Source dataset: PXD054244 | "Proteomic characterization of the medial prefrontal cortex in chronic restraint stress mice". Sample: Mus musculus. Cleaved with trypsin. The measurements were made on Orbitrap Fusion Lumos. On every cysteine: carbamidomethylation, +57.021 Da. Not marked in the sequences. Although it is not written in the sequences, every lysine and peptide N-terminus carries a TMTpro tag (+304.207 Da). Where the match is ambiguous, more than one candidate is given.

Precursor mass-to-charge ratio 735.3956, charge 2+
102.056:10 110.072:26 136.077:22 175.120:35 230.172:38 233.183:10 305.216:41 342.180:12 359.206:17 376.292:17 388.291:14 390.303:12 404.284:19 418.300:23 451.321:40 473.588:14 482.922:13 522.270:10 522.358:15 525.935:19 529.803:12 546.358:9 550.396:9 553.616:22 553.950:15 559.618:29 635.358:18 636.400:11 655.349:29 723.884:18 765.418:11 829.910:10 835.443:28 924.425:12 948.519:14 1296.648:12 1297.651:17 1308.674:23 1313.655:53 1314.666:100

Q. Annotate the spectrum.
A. 175.120 (y1); 359.206 (y3); 522.270 (y4); 635.358 (y5); 924.425 (y7); 418.300 (b1); 546.358 (b2); 835.443 (b4); 948.519 (b5); 342.180 (y3-NH3); 390.303 (a1); 102.056 (imm. E); 136.077 (imm. Y); 305.216 (cleaved tag)

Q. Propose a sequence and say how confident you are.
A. LQCELYPSR 99%